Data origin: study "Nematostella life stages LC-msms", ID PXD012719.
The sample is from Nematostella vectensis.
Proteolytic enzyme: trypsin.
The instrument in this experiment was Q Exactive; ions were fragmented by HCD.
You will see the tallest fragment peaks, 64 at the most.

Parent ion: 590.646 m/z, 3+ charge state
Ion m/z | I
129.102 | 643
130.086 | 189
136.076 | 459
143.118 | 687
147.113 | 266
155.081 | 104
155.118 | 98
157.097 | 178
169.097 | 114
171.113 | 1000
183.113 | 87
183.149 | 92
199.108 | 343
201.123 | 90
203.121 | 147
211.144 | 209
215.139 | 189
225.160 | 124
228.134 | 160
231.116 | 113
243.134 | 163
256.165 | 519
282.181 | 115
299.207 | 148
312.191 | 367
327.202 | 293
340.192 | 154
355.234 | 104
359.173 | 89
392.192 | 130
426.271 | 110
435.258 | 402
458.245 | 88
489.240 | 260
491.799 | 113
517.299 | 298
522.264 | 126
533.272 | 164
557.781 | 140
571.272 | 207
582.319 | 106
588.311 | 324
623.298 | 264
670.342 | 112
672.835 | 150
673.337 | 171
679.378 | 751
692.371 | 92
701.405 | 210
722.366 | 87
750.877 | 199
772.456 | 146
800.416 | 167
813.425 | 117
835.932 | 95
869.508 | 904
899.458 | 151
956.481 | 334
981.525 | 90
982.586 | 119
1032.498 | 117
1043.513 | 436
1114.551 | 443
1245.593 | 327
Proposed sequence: VAVGVVMASGGYPGSYKK (secure)
Monoisotopic mass: 1768.9182 Da; Share of listed intensity explained: 62%; Backbone bonds with an ion: 13 of 17; Source protein: Trifunctional purine biosynthetic protein adenosine-3 (NEMVEDRAFT_v1g114087, A7SD96); Protein positions: 335-352; Neutral mass: 1768.916 Da
Peak annotations:
  129.10 y1-H2O
  130.09 y1-NH3
  136.08 imm. Y
  143.12 a2
  147.11 y1
  155.08 int PG
  157.10 int VG
  171.11 b2
  203.12 int VM-CO
  228.13 int AVG
  231.12 int VM
  256.17 int VGV
  299.21 a4
  327.20 b4
  340.19 y6++
  355.23 int VGVV
  426.27 b5
  522.26 y10++
  533.27 int PGSYK
  557.78 y11++
  582.32 y5
  623.30 y12++
  672.84 y13++
  673.34 y13++ 13C
  679.38 y6
  722.37 y14++
  750.88 y15++
  800.42 y16++
  835.93 y17++
  899.46 y8
  956.48 y9
  1043.51 y10
  1114.55 y11
  1245.59 y12